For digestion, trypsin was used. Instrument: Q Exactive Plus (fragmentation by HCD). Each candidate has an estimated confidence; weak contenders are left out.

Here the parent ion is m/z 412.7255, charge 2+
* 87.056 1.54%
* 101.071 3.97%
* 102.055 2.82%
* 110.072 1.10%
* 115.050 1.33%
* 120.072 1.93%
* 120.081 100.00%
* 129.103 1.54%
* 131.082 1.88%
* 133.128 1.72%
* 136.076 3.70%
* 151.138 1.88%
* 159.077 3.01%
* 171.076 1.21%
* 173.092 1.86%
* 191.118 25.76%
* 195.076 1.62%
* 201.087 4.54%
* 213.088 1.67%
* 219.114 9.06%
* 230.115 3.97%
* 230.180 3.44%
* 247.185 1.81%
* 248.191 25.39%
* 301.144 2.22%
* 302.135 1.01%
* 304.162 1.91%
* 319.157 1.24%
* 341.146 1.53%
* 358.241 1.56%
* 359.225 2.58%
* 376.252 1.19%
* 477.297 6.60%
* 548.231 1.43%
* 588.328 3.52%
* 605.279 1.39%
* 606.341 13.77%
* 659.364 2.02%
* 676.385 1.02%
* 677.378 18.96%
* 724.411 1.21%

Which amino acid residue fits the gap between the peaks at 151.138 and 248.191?
With a residue mass of 97.053, proline (P) matches the gap of 97.053.

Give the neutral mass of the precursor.
823.436 Da, from (m/z − 1.00728) × 2.

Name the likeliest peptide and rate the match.
FAETQPK[Label:2H(4)] (confidence 0.99)

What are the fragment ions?
101.071 (imm Q), 102.055 (imm E), 120.081 (imm F), 133.128 (y1-H2O), 151.138 (y1), 173.092 (int. AE-CO), 191.118 (a2), 201.087 (int. AE), 219.114 (b2), 230.115 (int. TQ), 230.180 (y2-H2O), 248.191 (y2), 302.135 (int. AET), 358.241 (y3-H2O), 359.225 (y3-NH3), 376.252 (y3), 477.297 (y4), 588.328 (y5-H2O), 606.341 (y5), 659.364 (y6-H2O), 677.378 (y6)

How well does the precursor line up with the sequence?
The m/z calculates to 412.7262, so the error is -1.6 ppm.